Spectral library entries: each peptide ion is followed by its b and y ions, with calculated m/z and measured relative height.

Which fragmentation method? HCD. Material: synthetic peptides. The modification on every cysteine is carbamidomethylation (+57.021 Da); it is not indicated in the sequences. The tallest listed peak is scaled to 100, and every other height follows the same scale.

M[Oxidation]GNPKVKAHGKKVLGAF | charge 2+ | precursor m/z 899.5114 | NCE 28
166.086 3 y1
205.064 13 b2
319.107 16 b3
407.229 4 y4
506.297 4 y5
582.819 8 b11^2
634.392 16 y6
643.323 17 b6
646.866 24 b12^2
696.401 52 b13^2
740.462 35 y14^2
752.943 94 b14^2
771.418 8 b7
781.453 28 b15^2
797.483 8 y15^2
816.972 100 b16^2
819.509 13 y8
825.994 13 y16^2
842.455 5 b8
956.568 12 y9
979.514 12 b9
1027.605 12 y10
1155.700 17 y11
1164.631 10 b11
1254.768 8 y12
1292.726 4 b12
1479.916 10 y14

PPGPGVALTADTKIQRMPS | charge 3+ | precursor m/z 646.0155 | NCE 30
106.050 8 y1
195.113 7 b2
203.103 76 y2
252.134 6 b3
334.143 6 y3
349.187 3 b4
430.245 24 y7^2
480.768 96 y8^2
490.244 22 y4
505.277 17 b6
538.282 8 y9^2
573.800 7 y10^2
576.314 26 b7
618.303 91 y5
624.324 16 y11^2
659.872 14 b14^2
680.866 6 y12^2
689.398 21 b8
716.385 20 y13^2
731.387 100 y6
765.919 6 y14^2
790.446 13 b9
794.430 17 y15^2
801.952 8 b16^2
842.956 15 y16^2
859.482 23 y7
861.483 14 b10
867.472 23 b17^2
871.467 24 y17^2
919.993 33 y18^2
960.530 12 y8
976.510 61 b11
1075.556 9 y9
1077.557 14 b12
1146.594 6 y10
1205.652 3 b13
1247.641 4 y11

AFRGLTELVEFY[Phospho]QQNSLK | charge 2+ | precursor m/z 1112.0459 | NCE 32
147.113 16 y1
260.197 12 y2
347.229 24 y3
375.214 18 b3
461.272 33 y4
545.319 15 b5
589.330 18 y5
646.367 13 b6
717.389 12 y6
775.410 33 b7
888.494 47 b8
960.419 18 y7
982.451 23 b16^2
987.562 100 b9
1107.487 21 y8
1116.605 68 b10
1236.530 10 y9
1263.673 36 b11
1335.598 19 y10
1448.682 12 y11
1506.703 11 b12
1634.761 13 b13

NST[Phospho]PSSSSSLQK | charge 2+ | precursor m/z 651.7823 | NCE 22
147.113 9 y1
202.082 17 b2
275.171 7 y2
383.096 69 b3
460.738 9 y9^2
475.287 7 y4
551.245 9 y10^2
562.320 7 y5
594.761 14 y11^2
649.352 11 y6
736.384 12 y7
823.416 5 y8
920.468 100 y9
1101.482 11 y10
1156.452 7 b11

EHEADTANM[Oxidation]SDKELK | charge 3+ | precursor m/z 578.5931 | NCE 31
147.113 54 y1
259.171 8 y4^2
260.197 85 y2
267.109 100 b2
342.135 3 b6^2
360.200 4 y6^2
377.654 3 b7^2
389.239 10 y3
396.151 31 b3
433.718 15 y7^2
467.188 10 b4
490.740 27 y8^2
508.193 5 b9^2
517.334 18 y4
526.258 12 y9^2
576.782 25 y10^2
582.215 18 b5
632.361 13 y5
634.295 18 y11^2
669.814 47 y12^2
673.270 8 b12^2
683.263 25 b6
719.393 47 y6
734.335 68 y13^2
737.791 19 b13^2
754.300 20 b7
794.333 6 b14^2
802.865 2 y14^2
866.429 14 y7
868.343 10 b8
980.472 18 y8
1051.509 4 y9
1217.438 2 b11

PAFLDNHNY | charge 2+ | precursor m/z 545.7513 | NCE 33
169.097 100 b2
182.081 11 y1
296.124 8 y2
316.166 33 b3
398.193 10 b7^2
429.250 4 b4
433.183 28 y3
455.214 11 b8^2
544.277 10 b5
547.226 16 y4
658.320 7 b6
662.253 22 y5
775.337 28 y6
795.378 9 b7
922.405 40 y7
993.442 34 y8

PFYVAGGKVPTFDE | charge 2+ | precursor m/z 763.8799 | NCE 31
148.060 13 y1
245.128 100 b2
263.087 12 y2
408.192 98 b3
410.156 8 y3
507.260 23 b4
511.203 3 y4
578.297 13 b5
608.256 95 y5
632.840 2 b12^2
635.319 3 b6
690.353 3 b13^2
692.340 4 b7
707.325 11 y6
820.435 10 b8
835.420 3 y7
892.441 8 y8
919.504 18 b9
949.463 31 y9
1020.500 39 y10
1117.604 3 b11
1119.568 17 y11
1264.672 3 b12
1282.631 16 y12
1429.700 3 y13